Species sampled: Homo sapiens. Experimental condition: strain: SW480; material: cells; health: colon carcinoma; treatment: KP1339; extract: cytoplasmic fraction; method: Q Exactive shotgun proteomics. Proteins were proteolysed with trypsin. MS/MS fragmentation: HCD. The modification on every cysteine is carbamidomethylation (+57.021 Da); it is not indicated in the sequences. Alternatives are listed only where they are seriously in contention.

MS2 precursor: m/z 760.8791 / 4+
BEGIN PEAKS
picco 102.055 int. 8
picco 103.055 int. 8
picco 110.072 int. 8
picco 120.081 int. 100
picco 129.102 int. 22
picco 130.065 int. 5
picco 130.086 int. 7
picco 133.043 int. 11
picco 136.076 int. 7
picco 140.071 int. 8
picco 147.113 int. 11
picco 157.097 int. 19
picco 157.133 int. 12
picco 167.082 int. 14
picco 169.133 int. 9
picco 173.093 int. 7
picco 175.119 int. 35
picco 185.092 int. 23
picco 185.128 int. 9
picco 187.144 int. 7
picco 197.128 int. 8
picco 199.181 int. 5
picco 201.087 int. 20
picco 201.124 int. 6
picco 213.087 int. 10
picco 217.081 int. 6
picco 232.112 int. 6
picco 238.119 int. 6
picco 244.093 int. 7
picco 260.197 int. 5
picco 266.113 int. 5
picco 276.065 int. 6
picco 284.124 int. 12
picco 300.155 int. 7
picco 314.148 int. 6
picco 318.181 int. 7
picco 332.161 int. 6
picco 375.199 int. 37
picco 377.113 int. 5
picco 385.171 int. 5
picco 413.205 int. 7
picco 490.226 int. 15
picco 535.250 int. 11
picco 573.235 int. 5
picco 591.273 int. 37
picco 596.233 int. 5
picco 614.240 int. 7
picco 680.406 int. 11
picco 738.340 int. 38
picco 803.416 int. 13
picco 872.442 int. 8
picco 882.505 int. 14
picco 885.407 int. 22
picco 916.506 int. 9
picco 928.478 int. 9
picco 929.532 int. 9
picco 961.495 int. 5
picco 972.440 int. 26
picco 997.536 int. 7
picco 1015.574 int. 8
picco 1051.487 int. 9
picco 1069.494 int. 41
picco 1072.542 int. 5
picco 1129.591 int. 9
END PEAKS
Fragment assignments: [(175.119, "y1 +R"), (375.199, "y3 +AE"), (490.226, "y4 +D"), (591.273, "y5 +T"), (738.340, "y6 +F"), (885.407, "y7 +F"), (972.440, "y8 +S"), (1069.494, "y9 +P"), (535.250, "y9++"), (1051.487, "y9-H2O"), (213.087, "b2-H2O"), (284.124, "b3-H2O"), (614.240, "b6-H2O"), (102.055, "a1"), (157.097, "int PS-CO"), (167.082, "int PS-H2O"), (169.133, "int PV-CO"), (173.093, "int TA"), (185.092, "int PS"), (197.128, "int PV"), (201.087, "int AE"), (201.124, "int SL"), (217.081, "int TD"), (244.093, "int EN"), (276.065, "int DC"), (314.148, "int PSF-H2O"), (332.161, "int PSF"), (377.113, "int TDC"), (413.205, "int PVTD"), (573.235, "int PVTDC"), (120.081, "imm F"), (133.043, "imm C(cam)")]
Candidate sequences:
1. ETAENSLKKPVTDCVISVPSFFTDAER - 0.90
Formula: C132H210N34O46S; Error: +0.5 ppm; Protein match: Heat shock protein 105 kDa (HSPH1, Q92598); Residues: 127-153; Neutral mass: 3039.487 Da